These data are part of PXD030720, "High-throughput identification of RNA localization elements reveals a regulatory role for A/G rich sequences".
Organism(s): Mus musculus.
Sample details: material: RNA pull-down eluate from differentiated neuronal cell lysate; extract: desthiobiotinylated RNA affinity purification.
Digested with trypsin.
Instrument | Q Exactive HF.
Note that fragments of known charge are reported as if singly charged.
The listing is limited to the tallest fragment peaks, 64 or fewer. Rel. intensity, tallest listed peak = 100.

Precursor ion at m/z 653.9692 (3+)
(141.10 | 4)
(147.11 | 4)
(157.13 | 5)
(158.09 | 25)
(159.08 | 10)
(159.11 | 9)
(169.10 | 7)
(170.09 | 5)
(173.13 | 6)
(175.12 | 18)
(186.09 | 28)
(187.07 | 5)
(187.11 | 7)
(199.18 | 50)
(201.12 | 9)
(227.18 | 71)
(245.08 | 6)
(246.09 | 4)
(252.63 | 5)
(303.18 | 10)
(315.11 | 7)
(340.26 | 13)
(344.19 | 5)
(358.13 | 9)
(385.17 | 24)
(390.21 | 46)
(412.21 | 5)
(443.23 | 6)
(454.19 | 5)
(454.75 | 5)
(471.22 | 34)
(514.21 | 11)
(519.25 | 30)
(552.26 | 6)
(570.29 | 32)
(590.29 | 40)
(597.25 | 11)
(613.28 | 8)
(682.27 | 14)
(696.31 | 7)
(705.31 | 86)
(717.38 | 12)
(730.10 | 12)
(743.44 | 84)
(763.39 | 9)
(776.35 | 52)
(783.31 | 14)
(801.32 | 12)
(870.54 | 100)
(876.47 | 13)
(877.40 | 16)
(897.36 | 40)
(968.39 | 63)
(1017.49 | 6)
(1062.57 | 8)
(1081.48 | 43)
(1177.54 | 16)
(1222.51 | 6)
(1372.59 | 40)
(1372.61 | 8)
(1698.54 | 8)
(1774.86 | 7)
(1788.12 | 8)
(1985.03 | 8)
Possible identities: {"NAGDLVPATDETADAESGAR": "confident"}
PTMs: none; Chemical formula: C78H126N24O35; Calculated monoisotopic mass: 1958.8817 Da; Explained intensity: 41%; Backbone bonds with an ion: 13 of 19; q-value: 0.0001; Protein: CDKN2A-interacting protein (Cdkn2aip, Q8BI72); Protein's organism: Mus musculus; Order not fixed by the main ion series: N1-A2, G3-D4, P7-A8, T9-E11, G18-A19
Peak identities:
  705.31 y7
  776.35 y8
  390.21 y4
  1372.59 y14-H2O
  590.29 y6
  471.22 b5
  570.29 b6
  519.25 y5
  186.09 b2
  158.09 a2
  385.17 PATD internal
  175.12 y1
  877.40 y9
  514.21 PATDE internal
  303.18 y3
  358.13 b4
  1222.51 y12
  443.23 a5
  454.19 b5-NH3